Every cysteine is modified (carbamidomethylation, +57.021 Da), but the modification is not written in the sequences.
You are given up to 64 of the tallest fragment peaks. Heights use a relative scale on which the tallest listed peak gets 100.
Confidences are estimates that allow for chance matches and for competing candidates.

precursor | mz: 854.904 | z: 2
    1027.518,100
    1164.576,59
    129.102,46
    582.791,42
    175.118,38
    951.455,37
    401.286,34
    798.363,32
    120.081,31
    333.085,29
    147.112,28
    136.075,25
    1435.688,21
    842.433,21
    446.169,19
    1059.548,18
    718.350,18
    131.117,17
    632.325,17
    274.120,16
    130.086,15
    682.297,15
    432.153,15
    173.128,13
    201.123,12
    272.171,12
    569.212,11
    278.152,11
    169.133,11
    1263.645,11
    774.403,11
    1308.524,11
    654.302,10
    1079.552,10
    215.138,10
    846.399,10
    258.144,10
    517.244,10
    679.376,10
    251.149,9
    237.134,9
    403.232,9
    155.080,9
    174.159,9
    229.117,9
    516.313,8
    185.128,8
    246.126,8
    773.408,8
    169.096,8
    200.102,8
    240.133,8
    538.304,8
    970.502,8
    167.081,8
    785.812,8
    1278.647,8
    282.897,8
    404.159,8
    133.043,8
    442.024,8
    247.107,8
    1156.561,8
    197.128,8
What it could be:
1) ICGDVHGQYYDLLR	90%
Modifications: only the fixed ones; Calculated monoisotopic mass: 1707.8039 Da; Share of listed intensity explained: 57%; Bonds covered: 11 of 13; Residues whose order the peaks leave open: G3-D4
Fragment assignments:
imm. C(cam)	133.043
imm. Y	136.075
y1	175.118
int(DL-CO)	201.123
int(DL)	229.117
int(VH)	237.134
a2	246.126
b2	274.120
int(CGD)	333.085
y3	401.286
int(CGDV)	432.153
b4	446.169
y4	516.313
y9^2	582.791
y10^2	632.325
a6	654.302
y5	679.376
b6	682.297
y12^2	718.350
y13^2	798.363
y6	842.433
precursor-NH3^2	846.399
y7	970.502
y8	1027.518
y9	1164.576
y10	1263.645
b11	1308.524
y12	1435.688

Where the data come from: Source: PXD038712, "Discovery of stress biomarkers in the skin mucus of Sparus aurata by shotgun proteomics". Organism: Sparus aurata. Recorded for this sample: material: skin mucus; treatment: hypoxia. Digest: trypsin. Instrument of acquisition: Q Exactive.